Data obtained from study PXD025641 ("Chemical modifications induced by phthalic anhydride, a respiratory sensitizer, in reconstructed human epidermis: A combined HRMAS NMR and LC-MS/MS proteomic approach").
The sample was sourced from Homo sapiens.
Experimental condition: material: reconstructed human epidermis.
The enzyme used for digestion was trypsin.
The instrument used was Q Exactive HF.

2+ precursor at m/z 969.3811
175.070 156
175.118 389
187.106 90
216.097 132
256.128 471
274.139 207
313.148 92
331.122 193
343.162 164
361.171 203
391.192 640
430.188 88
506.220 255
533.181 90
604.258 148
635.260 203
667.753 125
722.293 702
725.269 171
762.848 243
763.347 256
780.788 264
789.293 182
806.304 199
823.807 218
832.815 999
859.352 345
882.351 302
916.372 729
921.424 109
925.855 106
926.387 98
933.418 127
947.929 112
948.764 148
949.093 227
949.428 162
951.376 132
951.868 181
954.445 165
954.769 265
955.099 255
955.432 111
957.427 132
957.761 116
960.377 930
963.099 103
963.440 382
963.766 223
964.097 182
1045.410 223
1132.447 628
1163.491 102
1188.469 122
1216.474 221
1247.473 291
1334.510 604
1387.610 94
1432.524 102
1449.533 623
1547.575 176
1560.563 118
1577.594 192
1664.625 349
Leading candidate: SSVSQDSDSEGHSEDSER
Conf.: 99%
Modifications: none; Calculated mass: 1936.7518 Da; Mass error: -2.2 ppm; Cleavages seen: 16 of 17; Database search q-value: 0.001; Organism: Homo sapiens; Neutral mass: 1936.748 Da; Cleavage: one end was not made by the enzyme; Residues the ladder does not order: S16-E17
Fragment assignments: 175.070: b2 | 175.118: y1 | 187.106: internal-SV | 216.097: internal-SQ | 256.128: b3-H2O | 274.139: b3 | 331.122: internal-SQD | 343.162: b4-H2O | 361.171: b4 | 391.192: y3 | 506.220: y4 | 604.258: b6 | 635.260: y5 | 667.753: y12 2+ | 722.293: y6 | 725.269: y13 2+ | 780.788: y14-NH3 2+ | 789.293: y14 2+ | 806.304: b8 | 823.807: y15-H2O 2+ | 832.815: y15 2+ | 859.352: y7 | 882.351: y16 2+ | 916.372: y8 | 925.855: y17 2+ | 960.377: precursor-H2O 2+ | 1045.410: y9 | 1132.447: y10 | 1188.469: a12 | 1216.474: b12 | 1247.473: y11 | 1334.510: y12 | 1432.524: b14 | 1449.533: y13 | 1547.575: b15 | 1560.563: y14-NH3 | 1577.594: y14 | 1664.625: y15